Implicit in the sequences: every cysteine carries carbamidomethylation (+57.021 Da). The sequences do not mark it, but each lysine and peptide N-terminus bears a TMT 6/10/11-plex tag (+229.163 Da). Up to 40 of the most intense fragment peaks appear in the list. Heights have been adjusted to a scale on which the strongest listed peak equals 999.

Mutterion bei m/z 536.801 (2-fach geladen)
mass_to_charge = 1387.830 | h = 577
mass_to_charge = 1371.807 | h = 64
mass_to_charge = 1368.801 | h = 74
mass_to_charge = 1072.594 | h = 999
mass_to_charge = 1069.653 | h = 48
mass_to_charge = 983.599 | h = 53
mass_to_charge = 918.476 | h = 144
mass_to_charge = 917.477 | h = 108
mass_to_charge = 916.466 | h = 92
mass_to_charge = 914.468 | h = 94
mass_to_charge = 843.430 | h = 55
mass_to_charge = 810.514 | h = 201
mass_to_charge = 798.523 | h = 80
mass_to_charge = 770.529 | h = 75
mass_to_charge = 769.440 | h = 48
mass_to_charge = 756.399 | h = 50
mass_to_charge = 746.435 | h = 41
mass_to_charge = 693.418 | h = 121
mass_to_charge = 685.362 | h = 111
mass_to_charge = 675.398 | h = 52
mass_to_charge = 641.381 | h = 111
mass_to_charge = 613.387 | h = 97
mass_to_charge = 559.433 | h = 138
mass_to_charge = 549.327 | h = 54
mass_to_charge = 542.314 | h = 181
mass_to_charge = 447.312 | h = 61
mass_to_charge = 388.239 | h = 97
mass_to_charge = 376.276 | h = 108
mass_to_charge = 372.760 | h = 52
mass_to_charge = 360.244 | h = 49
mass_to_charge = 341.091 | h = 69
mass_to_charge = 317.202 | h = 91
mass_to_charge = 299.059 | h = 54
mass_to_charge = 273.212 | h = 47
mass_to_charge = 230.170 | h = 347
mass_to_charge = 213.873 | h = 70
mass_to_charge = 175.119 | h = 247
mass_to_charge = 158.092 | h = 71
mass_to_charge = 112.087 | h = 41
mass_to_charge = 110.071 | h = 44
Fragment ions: Imm-R-NH3 112.087; y(1)-NH3 158.092; y(1) 175.119; cleaved tag 230.170; b(1) 317.202; a(2) 360.244; b(2) 388.239; b(4) 542.314; a(5) 613.387; b(5) 641.381; y(6) 685.362; y(7) 756.399; b(6) 769.440; parent 1072.594
Proposed sequence: SAPGVQER
Confidence: 90%
Modifications: only the fixed ones | Formula: C42[13C]4H78N13[15N]O15 | Calculated mass: 1071.5876 Da | Cleavages seen: 6 of 7

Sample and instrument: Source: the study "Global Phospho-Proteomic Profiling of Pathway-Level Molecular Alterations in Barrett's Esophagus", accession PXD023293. Taxon: Homo sapiens. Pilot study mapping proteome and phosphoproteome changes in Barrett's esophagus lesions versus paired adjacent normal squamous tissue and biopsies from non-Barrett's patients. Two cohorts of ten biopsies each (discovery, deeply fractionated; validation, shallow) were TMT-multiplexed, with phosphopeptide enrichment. Sample details: material: esophageal biopsy; multiplexed: Barrett's esophagus, paired adjacent normal and non-Barrett's control biopsies. Proteolysis: trypsin. Which instrument? Q Exactive HF-X. Where isotope peaks gave a fragment's charge, it was converted to its singly charged m/z.